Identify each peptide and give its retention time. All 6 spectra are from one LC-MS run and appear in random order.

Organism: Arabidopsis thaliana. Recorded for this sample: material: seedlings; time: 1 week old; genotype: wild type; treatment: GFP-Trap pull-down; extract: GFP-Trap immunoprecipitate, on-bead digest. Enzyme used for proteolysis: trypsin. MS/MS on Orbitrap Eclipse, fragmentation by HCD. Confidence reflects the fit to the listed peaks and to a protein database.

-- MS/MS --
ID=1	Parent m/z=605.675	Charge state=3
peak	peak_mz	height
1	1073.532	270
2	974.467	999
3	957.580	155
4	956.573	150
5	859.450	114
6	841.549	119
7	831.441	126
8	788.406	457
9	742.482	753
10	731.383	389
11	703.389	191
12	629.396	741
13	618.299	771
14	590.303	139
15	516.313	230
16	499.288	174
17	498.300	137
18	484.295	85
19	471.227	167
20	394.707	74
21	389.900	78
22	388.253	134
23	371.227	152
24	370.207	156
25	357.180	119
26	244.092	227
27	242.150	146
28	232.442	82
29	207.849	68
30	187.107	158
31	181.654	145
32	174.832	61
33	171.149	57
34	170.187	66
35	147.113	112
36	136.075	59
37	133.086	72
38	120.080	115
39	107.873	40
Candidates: {"RAEGGFLGADVILQQLK": "99%"}
Identified fragments: 974.47 (b10), 618.30 (b6), 742.48 (y6), 629.40 (y5), 788.41 (b8), 731.38 (b7), 1073.53 (b11), 516.31 (y4), 244.09 (EGG internal), 703.39 (a7), 499.29 (y4-17), 471.23 (b5), 370.21 (LQQ internal), 957.58 (y8+i), 371.23 (y3-17), 956.57 (y8), 242.15 (LQ internal), 590.30 (a6), 498.30 (y4-18), 388.25 (y3), 831.44 (a9), 841.55 (y7), 120.08 (immonium F), 859.45 (b9), 147.11 (y1), 394.71 (b8^2)
Recorded at 68.7 min

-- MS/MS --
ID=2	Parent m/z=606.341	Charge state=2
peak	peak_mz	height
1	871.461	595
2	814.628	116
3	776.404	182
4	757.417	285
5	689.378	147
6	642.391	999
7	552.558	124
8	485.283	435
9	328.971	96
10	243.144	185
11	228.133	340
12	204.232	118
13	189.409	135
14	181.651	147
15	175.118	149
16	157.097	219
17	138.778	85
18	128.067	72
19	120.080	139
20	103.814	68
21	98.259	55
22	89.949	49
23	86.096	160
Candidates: {"VGALNDPTAVVR": "99%"}
Identified fragments: 642.39 (y6), 871.46 (y8), 228.13 (b3), 757.42 (y7), 157.10 (b2), 86.10 (immonium L/I), 175.12 (y1)
Recorded at 37.8 min

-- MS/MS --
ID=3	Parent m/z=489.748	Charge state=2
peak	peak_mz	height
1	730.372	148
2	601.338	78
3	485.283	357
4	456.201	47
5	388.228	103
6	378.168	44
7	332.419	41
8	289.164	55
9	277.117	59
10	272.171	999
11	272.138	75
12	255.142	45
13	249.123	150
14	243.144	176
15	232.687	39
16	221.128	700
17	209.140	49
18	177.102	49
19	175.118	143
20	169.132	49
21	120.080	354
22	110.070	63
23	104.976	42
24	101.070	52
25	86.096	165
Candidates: {"TFETIDPR": "98%"}
Identified fragments: 272.17 (y2), 221.13 (a2), 120.08 (immonium F), 86.10 (immonium L/I), 249.12 (b2), 730.37 (y6), 175.12 (y1), 277.12 (FE internal), 255.14 (y2-17), 378.17 (b3)
Recorded at 30.7 min

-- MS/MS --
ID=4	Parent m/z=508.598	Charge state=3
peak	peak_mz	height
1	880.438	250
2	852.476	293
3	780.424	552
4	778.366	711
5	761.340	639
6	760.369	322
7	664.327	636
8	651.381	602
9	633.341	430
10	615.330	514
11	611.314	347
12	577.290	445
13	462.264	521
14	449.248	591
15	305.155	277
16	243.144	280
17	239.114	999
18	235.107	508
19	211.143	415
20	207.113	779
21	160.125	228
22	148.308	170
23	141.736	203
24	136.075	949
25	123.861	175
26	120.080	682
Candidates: {"THPIPSLNSDTSVR": "99%"}
Identified fragments: 239.11 (b2), 778.37 (y7), 761.34 (y7-17), 664.33 (y6), 449.25 (b4), 462.26 (y4), 615.33 (b6-18), 577.29 (y5), 633.34 (b6), 211.14 (PI internal), 760.37 (y7-18)
Recorded at 29.8 min

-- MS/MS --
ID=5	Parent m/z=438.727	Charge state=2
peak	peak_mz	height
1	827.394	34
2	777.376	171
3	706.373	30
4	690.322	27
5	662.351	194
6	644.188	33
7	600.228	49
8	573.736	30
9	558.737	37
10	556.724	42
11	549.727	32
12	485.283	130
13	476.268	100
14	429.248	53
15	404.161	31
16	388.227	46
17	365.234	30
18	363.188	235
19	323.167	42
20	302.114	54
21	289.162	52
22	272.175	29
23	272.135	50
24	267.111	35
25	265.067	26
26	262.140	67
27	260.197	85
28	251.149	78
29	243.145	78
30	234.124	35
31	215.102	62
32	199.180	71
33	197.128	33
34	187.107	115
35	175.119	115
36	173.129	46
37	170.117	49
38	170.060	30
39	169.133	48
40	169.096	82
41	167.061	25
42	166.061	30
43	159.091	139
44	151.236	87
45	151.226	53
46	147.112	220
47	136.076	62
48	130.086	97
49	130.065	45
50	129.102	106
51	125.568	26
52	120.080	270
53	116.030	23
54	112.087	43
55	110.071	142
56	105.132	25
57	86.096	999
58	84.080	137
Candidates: {"VDWLTDK": "99%"}
Identified fragments: 86.10 (immonium L/I), 363.19 (y3), 147.11 (y1), 662.35 (y5), 777.38 (y6), 159.09 (immonium W), 84.08 (immonium K-17), 187.11 (a2), 129.10 (y1-18), 476.27 (y4), 130.09 (y1-17), 262.14 (y2), 215.10 (b2), 302.11 (DW internal), 323.17 (y5-17^2)
Recorded at 38.5 min

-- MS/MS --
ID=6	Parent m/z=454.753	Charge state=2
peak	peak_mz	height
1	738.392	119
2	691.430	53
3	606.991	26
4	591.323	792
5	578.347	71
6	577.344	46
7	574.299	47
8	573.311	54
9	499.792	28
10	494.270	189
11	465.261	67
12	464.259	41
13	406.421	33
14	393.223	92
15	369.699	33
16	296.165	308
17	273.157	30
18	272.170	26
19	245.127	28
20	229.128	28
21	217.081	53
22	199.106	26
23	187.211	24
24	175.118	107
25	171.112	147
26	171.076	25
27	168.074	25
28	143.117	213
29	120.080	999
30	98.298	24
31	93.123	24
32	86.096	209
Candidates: {"GLFPTFAR": "99%"}
Identified fragments: 120.08 (immonium F), 591.32 (y5), 296.17 (y5^2), 143.12 (a2), 86.10 (immonium L/I), 494.27 (y4), 171.11 (b2), 738.39 (y6), 175.12 (y1), 393.22 (y3), 573.31 (y5-18), 574.30 (y5-17), 369.70 (y6^2), 229.13 (y2-17), 245.13 (FP internal), 199.11 (PT internal)
Recorded at 55.5 min